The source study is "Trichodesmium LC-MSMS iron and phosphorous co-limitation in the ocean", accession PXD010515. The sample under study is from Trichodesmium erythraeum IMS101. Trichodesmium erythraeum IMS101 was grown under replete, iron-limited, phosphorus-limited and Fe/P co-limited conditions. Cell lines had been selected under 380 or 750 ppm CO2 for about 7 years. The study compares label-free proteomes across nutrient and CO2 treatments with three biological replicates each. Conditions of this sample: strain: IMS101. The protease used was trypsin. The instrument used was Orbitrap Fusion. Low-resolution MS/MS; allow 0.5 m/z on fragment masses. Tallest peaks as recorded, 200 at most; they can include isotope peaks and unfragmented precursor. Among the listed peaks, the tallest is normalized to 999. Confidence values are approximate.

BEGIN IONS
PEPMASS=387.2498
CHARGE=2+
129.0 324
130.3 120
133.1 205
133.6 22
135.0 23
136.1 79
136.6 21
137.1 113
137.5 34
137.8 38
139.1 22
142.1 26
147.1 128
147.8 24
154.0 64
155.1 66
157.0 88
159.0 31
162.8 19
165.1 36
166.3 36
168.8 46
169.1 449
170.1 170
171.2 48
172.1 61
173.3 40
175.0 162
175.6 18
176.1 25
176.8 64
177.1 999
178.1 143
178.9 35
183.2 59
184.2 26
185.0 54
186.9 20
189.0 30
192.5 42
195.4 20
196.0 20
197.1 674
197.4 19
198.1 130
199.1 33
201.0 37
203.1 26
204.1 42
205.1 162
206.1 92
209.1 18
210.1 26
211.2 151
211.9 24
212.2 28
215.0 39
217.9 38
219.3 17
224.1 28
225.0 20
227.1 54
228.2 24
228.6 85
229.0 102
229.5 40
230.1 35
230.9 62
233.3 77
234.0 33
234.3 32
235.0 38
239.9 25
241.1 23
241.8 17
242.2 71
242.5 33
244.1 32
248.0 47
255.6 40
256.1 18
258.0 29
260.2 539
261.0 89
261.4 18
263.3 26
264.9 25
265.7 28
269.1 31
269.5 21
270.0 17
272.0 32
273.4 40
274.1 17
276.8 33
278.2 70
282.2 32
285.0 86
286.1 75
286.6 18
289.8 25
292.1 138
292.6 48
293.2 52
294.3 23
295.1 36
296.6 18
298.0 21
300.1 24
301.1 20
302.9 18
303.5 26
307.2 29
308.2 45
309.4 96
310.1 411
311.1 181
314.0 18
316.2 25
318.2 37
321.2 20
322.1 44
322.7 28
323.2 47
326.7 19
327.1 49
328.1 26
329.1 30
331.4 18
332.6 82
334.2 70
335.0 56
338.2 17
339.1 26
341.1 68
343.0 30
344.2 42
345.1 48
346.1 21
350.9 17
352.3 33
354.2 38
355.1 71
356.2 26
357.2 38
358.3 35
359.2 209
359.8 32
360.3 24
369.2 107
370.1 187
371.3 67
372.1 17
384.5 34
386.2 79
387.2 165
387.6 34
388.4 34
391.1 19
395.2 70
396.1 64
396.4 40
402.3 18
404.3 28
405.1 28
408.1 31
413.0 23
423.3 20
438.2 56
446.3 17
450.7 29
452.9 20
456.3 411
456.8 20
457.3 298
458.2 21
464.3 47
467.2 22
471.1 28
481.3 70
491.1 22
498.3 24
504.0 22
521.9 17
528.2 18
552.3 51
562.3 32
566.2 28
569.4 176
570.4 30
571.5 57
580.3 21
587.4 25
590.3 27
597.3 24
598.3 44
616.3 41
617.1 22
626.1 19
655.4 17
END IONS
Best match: GFLPVLK, confident
Molecular formula: C39H64N8O8; Error: +0.4 ppm; Bond coverage: 5 of 6; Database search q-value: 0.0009; Source protein: Major facilitator superfamily MFS_1 (Tery_4605, Q10VZ4); Residues: 39-45; Protein's organism: Trichodesmium erythraeum; Measured neutral mass: 772.485 Da; Order not fixed by the main ion series: G1-F2
Interpreted peaks: 129.0 (y1-H2O), 147.1 (y1), 177.1 (a2), 205.1 (b2), 228.6 (y4++), 260.2 (y2), 318.2 (b3), 359.2 (y3), 456.3 (y4), 569.4 (y5), 570.4 (y5 isotope)